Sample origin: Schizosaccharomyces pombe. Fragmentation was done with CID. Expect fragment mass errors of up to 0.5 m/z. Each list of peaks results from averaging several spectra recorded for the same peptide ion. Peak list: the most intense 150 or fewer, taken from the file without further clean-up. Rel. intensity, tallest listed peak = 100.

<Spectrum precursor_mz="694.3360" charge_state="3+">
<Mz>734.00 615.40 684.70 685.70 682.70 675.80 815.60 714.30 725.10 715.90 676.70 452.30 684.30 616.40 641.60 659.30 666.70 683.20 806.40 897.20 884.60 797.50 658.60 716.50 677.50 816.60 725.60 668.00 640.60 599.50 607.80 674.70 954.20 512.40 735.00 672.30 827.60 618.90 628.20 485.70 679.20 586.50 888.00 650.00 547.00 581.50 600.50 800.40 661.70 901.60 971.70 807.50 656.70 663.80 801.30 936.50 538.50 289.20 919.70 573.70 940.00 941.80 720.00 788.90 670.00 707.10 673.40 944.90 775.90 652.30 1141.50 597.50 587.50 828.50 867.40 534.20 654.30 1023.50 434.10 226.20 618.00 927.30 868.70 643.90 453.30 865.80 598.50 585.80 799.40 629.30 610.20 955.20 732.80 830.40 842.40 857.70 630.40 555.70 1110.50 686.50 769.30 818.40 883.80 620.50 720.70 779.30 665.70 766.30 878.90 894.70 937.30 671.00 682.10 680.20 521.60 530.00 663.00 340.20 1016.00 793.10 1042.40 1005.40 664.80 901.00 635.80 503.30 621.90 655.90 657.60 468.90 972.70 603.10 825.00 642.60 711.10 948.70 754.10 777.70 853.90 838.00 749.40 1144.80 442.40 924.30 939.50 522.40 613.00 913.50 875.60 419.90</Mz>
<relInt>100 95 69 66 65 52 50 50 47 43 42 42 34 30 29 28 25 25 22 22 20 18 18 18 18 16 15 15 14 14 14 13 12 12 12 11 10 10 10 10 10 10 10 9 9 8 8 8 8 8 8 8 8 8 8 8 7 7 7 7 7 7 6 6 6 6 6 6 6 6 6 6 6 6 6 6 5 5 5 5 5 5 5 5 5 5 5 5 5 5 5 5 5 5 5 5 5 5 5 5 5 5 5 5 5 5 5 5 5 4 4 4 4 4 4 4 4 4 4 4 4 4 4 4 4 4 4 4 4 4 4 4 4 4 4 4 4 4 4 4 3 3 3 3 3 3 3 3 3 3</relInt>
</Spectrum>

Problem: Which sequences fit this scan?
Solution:
1. VEHGSSPLESSSGLVYYNR	99%

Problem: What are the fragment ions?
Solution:
734.00  b15^2
615.40  y4
684.70  b14^2
815.60  b16^2
714.30  y5
725.10  b15-18^2
452.30  y3
616.40  y4 M+1
897.20  b17^2
884.60  y7
599.50  b12^2
954.20  b18^2
512.40  b10^2
827.60  y6
628.20  b13^2
888.00  b17-18^2
547.00  b11-18^2
936.50  b9
289.20  y2
828.50  y6 M+1
1023.50  b10
453.30  y3 M+1
1110.50  b11

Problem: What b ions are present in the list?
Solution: b9, b10, b11, b12, b13, b14, b15, b16, b17 and b18.

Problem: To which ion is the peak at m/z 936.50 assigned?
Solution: mz=936.50; ion=b9; description=the first 9 residues (VEHGSSPLE), charge 1+

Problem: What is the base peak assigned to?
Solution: The ion observed at m/z 734.00 is b15^2. It represents the first 15 residues (VEHGSSPLESSSGLV), charge 2+.

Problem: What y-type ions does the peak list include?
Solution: y2, y3, y4, y5, y6 and y7.